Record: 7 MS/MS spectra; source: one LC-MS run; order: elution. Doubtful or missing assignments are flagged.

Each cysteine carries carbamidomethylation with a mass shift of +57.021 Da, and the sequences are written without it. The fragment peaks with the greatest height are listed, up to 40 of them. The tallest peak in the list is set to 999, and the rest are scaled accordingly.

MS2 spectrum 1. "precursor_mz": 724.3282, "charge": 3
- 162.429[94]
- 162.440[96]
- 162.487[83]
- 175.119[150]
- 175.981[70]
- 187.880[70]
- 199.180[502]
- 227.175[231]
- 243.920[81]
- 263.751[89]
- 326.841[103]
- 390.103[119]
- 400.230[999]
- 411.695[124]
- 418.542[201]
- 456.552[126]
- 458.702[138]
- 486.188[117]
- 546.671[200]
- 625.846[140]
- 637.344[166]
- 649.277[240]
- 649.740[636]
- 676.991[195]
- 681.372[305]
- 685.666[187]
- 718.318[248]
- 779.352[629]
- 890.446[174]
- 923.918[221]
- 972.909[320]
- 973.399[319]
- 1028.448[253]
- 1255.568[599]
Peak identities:
175.119: y1 +R
400.230: y3 +PQ
779.352: y6 +PTT(ph)
458.702: y7^2+ +H
972.909: y18^2+
227.175: b2 +LL
1028.448: b10
1255.568: b13 +VGA
681.372: y6-H3PO4
649.277: y12-H2O^2+
923.918: y18-H3PO4^2+
199.180: a2
718.318: prec-H2O^3+
Sequence: LLSCSASHGDVGAHPTT(ph)PQR (likely); or LLSCSASHGDVGAHPT(ph)TPQR (long shot)
Localization is not certain.

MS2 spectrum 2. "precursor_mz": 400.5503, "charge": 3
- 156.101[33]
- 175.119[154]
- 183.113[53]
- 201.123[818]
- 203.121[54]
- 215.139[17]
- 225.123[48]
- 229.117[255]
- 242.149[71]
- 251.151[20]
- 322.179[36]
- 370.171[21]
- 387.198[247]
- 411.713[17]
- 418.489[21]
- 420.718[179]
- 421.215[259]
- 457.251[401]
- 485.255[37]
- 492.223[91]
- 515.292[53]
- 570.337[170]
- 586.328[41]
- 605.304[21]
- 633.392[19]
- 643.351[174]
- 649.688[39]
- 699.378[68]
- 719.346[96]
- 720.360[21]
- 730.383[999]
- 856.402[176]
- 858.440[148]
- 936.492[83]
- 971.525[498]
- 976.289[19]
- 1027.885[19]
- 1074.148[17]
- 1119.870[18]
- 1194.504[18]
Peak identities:
175.119: y1 +R
387.198: y3 +PD
515.292: y4 +K
586.328: y5 +A
643.351: y6 +G
322.179: y6^2+
730.383: y7 +S
858.440: y8 +Q
971.525: y9 +L
229.117: b2 +DL
370.171: y3-NH3
420.718: y8-H2O^2+
421.215: y8-NH3^2+
201.123: a2
242.149: internal LQ
Sequence: DLLQSGAKPDR (near certain)
PTMs: none
Theoretical neutral mass: 1198.6306 Da
Mass error: -1.3 ppm
Share of listed intensity explained: 71%
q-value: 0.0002
Probable co-eluting peptide: MVIHNIAGCGK (3+, m/z 400.54): y5 492.223, y6 605.304, y7 719.346, y8 856.402

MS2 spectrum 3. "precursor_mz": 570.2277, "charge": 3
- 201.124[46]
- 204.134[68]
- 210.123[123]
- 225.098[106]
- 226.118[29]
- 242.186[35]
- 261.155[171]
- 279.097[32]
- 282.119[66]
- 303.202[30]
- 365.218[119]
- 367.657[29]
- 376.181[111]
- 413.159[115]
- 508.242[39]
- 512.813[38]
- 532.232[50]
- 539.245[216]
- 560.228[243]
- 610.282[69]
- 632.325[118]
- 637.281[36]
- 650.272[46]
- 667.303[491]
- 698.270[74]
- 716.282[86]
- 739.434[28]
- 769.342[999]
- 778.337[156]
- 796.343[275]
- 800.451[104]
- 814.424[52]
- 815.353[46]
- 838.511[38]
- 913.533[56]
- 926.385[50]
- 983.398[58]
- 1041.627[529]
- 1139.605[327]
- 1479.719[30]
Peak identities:
261.155: y2 +NK
376.181: y3 +D
539.245: y4 +Y
610.282: y5 +A
667.303: y6 +G
796.343: y7 +E
225.098: b2 +SH
282.119: b3 +G
413.159: b4 +M
560.228: b5 +F
650.272: y6-NH3
778.337: y7-H2O
716.282: b7-H3PO4
815.353: b8-H3PO4
532.232: a5
279.097: internal YD
Sequence: SHGMFS(ph)SVEGAYDNK (toss-up); or SHGMFSS(ph)VEGAYDNK (toss-up)
Localization is not certain.

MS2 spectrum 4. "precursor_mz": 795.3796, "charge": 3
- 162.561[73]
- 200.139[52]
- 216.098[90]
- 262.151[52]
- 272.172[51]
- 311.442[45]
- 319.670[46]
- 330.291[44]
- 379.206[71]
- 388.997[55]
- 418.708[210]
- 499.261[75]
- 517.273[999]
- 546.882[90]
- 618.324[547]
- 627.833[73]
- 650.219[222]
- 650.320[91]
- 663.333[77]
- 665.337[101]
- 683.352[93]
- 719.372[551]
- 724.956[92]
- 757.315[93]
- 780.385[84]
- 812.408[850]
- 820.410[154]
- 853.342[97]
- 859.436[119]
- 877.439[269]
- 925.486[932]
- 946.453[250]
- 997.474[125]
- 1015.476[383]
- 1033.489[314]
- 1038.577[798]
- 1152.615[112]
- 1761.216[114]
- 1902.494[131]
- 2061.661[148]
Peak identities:
262.151: y2 +SR
517.273: y5 +PAS
618.324: y6 +T
719.372: y7 +T
820.410: y8 +T
877.439: y9 +G
379.206: b4
665.337: b7 +TAN
812.408: b8 +F
925.486: b9 +L
1038.577: b10 +L
1152.615: b11 +N
499.261: y5-H2O
859.436: y9-H2O
946.453: y10-H3PO4
1033.489: y11-H3PO4
216.098: internal NT
Sequence: VAAHTANFLLNTSS(ph)GTTTPASSR (very likely); or VAAHTANFLLNTS(ph)SGTTTPASSR (long shot)
Localization is not certain.
PTMs: phosphorylation on S14
Theoretical neutral mass: 2383.1169 Da
Mass error: +0.0 ppm
Share of listed intensity explained: 72%

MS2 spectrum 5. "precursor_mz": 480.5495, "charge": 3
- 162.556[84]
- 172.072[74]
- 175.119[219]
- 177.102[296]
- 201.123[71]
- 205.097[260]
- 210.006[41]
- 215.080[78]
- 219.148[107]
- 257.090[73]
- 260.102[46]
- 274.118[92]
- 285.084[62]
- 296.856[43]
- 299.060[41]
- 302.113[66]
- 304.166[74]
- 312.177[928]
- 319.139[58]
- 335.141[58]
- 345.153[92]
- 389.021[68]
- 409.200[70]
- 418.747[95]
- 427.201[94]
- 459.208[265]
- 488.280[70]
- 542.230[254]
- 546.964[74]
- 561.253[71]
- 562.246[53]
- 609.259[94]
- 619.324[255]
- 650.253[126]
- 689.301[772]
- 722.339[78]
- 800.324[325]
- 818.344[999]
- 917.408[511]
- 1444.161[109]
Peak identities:
175.119: y1 +R
312.177: y2 +H
427.201: y3 +D
542.230: y4 +D
689.301: y5 +F
345.153: y5^2+
818.344: y6 +E
917.408: y7 +V
459.208: y7^2+
561.253: y9^2+ +GF
172.072: b2 +NG
319.139: b3 +F
800.324: y6-H2O
302.113: b3-NH3
177.102: internal GF-CO
205.097: internal GF
304.166: internal GFV
Sequence: NGFGFVEFDDHR (near certain)
PTMs: none
Theoretical neutral mass: 1438.6266 Da
Mass error: +0.1 ppm
Share of listed intensity explained: 74%
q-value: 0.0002

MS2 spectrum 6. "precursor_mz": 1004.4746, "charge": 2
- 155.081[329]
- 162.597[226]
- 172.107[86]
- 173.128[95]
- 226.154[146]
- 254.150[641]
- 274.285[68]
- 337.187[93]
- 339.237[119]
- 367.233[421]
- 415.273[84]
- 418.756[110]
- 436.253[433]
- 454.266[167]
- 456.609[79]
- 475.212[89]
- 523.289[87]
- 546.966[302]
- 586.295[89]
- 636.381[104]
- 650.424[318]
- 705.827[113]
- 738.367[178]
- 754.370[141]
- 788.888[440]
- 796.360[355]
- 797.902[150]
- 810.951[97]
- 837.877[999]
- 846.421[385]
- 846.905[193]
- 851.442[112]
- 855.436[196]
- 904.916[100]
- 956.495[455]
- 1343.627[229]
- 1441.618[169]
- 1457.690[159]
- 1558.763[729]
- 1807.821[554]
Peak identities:
956.495: y9
1441.618: y14
1807.821: y18
454.266: b5
1343.627: y14-H3PO4
855.436: y18-H3PO4^2+
337.187: b4-H2O
436.253: b5-H2O
636.381: b7-H2O
173.128: a2
254.150: internal PGV
367.233: internal LPGV
Sequence: SLPGVLSGSSS(ph)PHLGTAYTP (long shot); or SLPGVLSGS(ph)SSPHLGTAYTP (long shot); or SLPGVLS(ph)GSSSPHLGTAYTP (long shot); or SLPGVLSGSS(ph)SPHLGTAYTP (long shot)
Localization is not certain.

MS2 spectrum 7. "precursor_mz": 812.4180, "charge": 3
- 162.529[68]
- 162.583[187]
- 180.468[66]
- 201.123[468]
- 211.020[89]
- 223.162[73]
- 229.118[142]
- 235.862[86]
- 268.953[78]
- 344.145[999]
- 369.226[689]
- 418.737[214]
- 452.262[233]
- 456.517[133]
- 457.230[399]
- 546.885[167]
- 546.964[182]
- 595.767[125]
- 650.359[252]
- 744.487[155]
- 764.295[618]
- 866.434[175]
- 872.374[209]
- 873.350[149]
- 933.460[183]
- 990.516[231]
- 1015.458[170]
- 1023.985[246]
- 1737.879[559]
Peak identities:
369.226: y3 +PPR
1737.879: y15
229.118: b2 +DL
344.145: b3 +D
457.230: b4 +L
452.262: y4-H3PO4
201.123: a2
Sequence: DLDLIQSTQLESTLSLKT(ph)PPR (likely)

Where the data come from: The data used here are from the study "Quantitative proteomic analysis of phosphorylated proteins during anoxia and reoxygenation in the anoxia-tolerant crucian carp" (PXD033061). The sample was taken from Carassius carassius. Proteolysis was carried out with trypsin. Note that the instrument was Q Exactive.